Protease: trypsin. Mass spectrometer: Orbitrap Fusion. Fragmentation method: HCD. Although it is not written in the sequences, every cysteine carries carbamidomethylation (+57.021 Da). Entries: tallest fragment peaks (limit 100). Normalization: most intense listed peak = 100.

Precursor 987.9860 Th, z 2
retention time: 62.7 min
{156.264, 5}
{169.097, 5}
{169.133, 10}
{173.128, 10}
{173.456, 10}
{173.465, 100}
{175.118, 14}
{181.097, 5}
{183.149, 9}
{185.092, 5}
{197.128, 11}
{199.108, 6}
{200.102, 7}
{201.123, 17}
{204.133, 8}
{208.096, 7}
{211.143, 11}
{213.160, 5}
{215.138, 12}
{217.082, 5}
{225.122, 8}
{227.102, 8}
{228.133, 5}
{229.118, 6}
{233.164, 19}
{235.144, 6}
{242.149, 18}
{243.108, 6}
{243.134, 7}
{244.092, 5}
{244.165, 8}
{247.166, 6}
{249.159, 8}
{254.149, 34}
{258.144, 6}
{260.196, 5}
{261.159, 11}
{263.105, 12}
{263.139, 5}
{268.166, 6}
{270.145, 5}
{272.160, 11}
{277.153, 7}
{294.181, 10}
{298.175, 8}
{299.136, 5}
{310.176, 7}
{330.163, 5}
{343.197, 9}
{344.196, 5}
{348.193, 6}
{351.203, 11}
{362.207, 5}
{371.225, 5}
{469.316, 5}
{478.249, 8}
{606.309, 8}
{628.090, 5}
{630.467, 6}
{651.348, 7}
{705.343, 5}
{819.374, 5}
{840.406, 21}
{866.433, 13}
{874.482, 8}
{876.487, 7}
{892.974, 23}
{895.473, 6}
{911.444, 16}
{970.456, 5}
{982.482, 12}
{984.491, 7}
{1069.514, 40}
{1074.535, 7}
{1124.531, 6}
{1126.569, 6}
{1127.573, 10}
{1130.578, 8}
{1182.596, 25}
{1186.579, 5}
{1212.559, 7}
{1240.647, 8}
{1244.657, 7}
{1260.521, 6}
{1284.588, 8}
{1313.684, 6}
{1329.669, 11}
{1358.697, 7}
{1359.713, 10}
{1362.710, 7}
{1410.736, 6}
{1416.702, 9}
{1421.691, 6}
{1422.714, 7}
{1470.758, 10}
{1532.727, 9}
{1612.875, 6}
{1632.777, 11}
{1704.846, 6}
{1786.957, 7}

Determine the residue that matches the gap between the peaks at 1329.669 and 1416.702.
Spacing 87.033 -> serine (S), residue mass 87.032.

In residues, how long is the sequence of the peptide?
The peptide is 19 residues long.

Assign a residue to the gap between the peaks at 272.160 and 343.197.
Observed 71.037, residue mass 71.037, matched to alanine (A).

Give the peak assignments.
1069.514 [y10]; 254.149 [b3-H2O]; 1182.596 [y11]; 840.406 [y7]; 911.444 [y8]; 982.482 [y9]; 272.160 [b3]; 1632.777 [y15]; 1329.669 [y12]; 1416.702 [y13]; 343.197 [b4]; 606.309 [y5]; 478.249 [y4]; 244.165 [a3]; 348.193 [int(SFL)]

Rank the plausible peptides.
ASLATDSFLSAASFQETTK
Reliability: 0.99

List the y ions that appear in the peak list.
y4, y5, y7, y8, y9, y10, y11, y12, y13 and y15.